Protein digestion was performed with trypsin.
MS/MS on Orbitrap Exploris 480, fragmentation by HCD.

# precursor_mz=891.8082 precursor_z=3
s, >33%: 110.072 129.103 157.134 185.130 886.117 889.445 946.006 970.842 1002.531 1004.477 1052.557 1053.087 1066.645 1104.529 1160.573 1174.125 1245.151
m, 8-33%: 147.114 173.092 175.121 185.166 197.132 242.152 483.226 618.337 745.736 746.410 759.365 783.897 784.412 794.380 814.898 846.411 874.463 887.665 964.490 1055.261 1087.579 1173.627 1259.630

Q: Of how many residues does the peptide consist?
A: It has 27 residues.

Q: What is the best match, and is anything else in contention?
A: ALGSGNAVLLPNHGLVGVGTSPEEAWK, 99%

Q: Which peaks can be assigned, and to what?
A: 110.07: H immonium | 129.10: y(1)-H2O+ | 147.11: y(1)+ | 157.13: a(2)+ | 185.13: b(2)+ | 242.15: b(3)+ | 483.23: b(6)-NH3+ | 618.34: PNHGLV internal | 759.37: y(6)+ | 783.90: y(15)++ | 846.41: y(7)+ | 886.12: parent-NH3+++ | 889.45: y(17)++ | 946.01: y(18)++ | 1002.53: y(19)++ | 1004.48: y(9)+ | 1087.58: y(21)++ | 1160.57: y(11)+ | 1245.15: y(25)++ | 1259.63: y(12)+

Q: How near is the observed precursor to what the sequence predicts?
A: Calculated m/z: 891.8047; error: +3.9 ppm.

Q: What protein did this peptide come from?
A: Class II Aldolase and Adducin N-terminal domain protein (DEACI_0872, A0A8S0W9M7), residues 143 to 169.

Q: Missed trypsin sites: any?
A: The peptide contains none.